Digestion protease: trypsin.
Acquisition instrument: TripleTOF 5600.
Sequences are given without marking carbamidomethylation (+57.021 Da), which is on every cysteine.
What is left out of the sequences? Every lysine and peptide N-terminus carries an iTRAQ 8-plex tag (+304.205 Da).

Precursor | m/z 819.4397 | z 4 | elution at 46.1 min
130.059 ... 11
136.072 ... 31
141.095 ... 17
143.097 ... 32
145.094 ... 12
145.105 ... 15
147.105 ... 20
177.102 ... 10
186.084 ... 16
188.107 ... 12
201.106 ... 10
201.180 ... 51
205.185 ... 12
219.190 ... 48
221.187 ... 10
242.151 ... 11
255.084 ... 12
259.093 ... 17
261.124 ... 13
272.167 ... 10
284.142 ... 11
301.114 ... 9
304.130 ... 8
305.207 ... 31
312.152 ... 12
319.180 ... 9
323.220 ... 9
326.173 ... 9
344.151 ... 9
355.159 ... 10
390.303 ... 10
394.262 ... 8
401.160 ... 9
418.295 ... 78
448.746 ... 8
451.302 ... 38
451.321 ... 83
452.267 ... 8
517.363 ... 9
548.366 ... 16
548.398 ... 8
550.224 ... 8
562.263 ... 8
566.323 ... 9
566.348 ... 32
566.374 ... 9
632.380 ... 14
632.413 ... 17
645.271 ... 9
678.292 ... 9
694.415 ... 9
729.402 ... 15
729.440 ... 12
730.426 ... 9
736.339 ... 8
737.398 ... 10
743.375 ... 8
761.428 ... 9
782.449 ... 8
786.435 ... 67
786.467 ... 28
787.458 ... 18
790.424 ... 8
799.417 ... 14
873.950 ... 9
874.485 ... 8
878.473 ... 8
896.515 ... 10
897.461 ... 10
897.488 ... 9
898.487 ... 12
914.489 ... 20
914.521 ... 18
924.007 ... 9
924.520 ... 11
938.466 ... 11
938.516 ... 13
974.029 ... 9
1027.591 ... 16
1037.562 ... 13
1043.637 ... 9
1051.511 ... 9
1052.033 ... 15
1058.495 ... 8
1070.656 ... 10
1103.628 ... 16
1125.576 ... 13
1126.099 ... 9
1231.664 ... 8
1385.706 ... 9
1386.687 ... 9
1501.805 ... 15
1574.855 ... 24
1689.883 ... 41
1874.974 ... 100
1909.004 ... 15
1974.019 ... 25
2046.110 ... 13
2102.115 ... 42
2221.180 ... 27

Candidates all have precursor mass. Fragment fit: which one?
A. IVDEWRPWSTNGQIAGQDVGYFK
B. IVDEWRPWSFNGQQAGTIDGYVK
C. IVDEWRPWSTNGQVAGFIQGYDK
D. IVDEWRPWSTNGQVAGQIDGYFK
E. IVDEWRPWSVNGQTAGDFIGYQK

C fits best.

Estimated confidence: 99%
Interpreted peaks: 451.32: y1 | 418.30: b1 | 786.44: y4 | 566.35: y2 | 1574.86: b10 | 914.49: y5 | 1027.59: y6 | 1103.63: b6 | 729.40: y3 | 632.38: b3 | 390.30: a1 | 897.46: y5-NH3 | 737.40: b9(2+) | 761.43: b4 | 517.36: b2 | 1231.66: y8 | 448.75: y5-H2O(2+)